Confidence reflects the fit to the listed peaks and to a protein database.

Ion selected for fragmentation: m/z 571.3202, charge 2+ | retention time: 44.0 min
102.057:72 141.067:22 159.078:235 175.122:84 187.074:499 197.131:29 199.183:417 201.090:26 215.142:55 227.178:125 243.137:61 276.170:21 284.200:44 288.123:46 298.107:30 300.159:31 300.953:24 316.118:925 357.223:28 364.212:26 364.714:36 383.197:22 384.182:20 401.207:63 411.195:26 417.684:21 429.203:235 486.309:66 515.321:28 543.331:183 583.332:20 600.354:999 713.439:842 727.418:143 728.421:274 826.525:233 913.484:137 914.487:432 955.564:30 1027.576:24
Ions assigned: 102.06 is immonium E, 159.08 is a2, 175.12 is y1, 187.07 is b2, 197.13 is IT-H2O internal, 199.18 is II-CO internal, 201.09 is AE internal, 215.14 is IT internal, 227.18 is II internal, 243.14 is EI internal, 276.17 is y2, 284.20 is IIG internal, 288.12 is a3, 298.11 is b3-H2O, 316.12 is b3, 357.22 is y7(2+), 401.21 is a4, 411.20 is b4-H2O, 429.20 is b4, 486.31 is y4, 543.33 is y5, 583.33 is y6-NH3, 600.35 is y6, 713.44 is y7, 826.53 is y8, 955.56 is y9
Matches: {"DAEIIGGPITR": 0.99}
Chemical formula: C49H84N14O17
Calculated monoisotopic mass: 1140.6139 Da
Error: +10.5 ppm
Explained intensity: 81%
Cleavages seen: 8 of 10
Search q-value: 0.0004
Source protein: NAD(P)H-binding protein (KII88_02290, A0AB35FXS1)
Location: 166-176
Protein's organism: Leuconostoc gelidum
Observed mass: 1140.626 Da
Residues whose order the peaks leave open: D1-A2, P8-I9

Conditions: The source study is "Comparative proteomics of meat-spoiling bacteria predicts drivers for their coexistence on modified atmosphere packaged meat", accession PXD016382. Conditions of this sample: material: bacterial cells; medium: meat simulation medium; time: exponential growth phase. The digestion used trypsin. Recorded with HCD fragmentation (instrument: Q Exactive HF-X).